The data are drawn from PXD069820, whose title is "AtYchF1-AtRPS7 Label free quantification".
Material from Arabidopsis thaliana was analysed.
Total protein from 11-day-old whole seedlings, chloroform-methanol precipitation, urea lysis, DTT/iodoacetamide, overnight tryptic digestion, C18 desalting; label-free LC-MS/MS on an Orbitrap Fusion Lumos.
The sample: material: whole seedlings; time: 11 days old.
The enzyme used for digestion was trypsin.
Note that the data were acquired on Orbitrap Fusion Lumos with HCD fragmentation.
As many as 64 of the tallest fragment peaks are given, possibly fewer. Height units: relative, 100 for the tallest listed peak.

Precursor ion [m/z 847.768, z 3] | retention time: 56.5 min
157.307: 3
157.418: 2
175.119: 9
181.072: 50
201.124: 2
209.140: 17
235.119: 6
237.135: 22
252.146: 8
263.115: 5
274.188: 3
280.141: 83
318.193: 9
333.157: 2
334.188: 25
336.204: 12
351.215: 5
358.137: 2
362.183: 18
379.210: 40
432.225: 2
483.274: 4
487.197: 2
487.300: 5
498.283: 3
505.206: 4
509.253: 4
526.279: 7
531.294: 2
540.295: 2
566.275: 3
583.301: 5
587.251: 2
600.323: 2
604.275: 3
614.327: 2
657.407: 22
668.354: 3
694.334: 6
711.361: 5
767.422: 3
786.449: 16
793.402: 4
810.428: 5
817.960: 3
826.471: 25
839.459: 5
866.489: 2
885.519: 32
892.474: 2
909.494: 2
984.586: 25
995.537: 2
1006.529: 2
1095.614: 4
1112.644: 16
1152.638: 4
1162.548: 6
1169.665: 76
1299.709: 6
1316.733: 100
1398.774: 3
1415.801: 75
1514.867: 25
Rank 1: VVHEATIAAGGYPSPLNYYFFPK
Confidence in the match: tentative
Neutral mass: 2540.282 Da
Peak annotations: 318.193 b3-H2O+; 336.204 b3+; 892.474 b9+; 1006.529 b11+